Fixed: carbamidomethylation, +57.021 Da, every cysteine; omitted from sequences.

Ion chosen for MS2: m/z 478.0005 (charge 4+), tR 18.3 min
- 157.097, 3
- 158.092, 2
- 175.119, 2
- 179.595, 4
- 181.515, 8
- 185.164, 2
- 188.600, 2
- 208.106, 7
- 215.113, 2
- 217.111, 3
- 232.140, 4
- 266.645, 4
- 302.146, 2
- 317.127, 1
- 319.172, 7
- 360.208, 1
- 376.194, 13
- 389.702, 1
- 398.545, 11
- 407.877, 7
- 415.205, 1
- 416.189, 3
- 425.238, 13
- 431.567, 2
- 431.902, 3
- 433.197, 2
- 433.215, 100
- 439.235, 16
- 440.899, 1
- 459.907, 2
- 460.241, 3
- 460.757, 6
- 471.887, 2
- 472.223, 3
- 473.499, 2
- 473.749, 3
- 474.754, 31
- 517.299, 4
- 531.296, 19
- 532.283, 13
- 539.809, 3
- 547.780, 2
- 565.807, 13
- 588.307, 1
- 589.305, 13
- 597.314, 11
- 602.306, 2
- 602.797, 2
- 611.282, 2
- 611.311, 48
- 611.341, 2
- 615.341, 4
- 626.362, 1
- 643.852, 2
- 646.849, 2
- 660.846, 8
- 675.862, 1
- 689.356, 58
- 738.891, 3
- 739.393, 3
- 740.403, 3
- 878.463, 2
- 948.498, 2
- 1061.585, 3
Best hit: VLRQEGGHALCVGVGGSGR, near certain
Formula: C78H133N29O25S | Monoisotopic mass: 1907.9748 Da | Mass error: -1.0 ppm | Intensity explained: 80% | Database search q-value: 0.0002 | Protein match: AAA+ ATPase domain-containing protein (CHLRE_02g107350v5, A0A2K3E2Q0) | Protein positions: 3085-3103 | Precursor neutral mass: 1907.973 Da | Order taken from the database: V1-E5
Peak labels: 157.097 (VG internal) | 158.092 (y1-NH3) | 175.119 (y1) | 179.595 (y4-H2O++) | 185.164 (a2) | 188.600 (y4++) | 208.106 (y5-H2O++) | 215.113 (y2-NH3) | 217.111 (y5++) | 232.140 (y2) | 266.645 (y6++) | 302.146 (y3-NH3) | 317.127 (CVG internal) | 319.172 (y3) | 376.194 (y4) | 407.877 (b11+++) | 415.205 (y5-H2O) | 416.189 (y5-NH3) | 433.215 (y5) | 439.235 (b8++) | 440.899 (b12+++) | 459.907 (b13+++) | 460.241 (b13+++ isotope) | 473.499 (precursor-H2O++++) | 473.749 (precursor-NH3++++) | 474.754 (b9++) | 531.296 (b10++) | 532.283 (y6) | 589.305 (y7) | 602.306 (b11-H2O++) | 602.797 (b11-NH3++) | 611.311 (b11++) | 626.362 (b5) | 660.846 (b12++) | 689.356 (b13++) | 738.891 (b14++) | 739.393 (b14++ isotope) | 740.403 (b7) | 948.498 (b9) | 1061.585 (b10)

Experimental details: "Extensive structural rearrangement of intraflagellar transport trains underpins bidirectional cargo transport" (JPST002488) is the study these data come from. Sample source (organism): Chlamydomonas reinhardtii. Sample conditions: strain: CC-4422 (dhc1b-3, mt+); genotype: dhc1b-3 temperature-sensitive dynein-2 heavy chain mutant; material: cilia; treatment: 34 °C for 10 hours, in situ DSSO cross-linking; medium: Tris-acetate-phosphate (TAP); extract: DSSO cross-linked peptides, size exclusion chromatography fraction; fraction: SEC C4. Digestion was done with trypsin. Data acquired on Orbitrap Eclipse.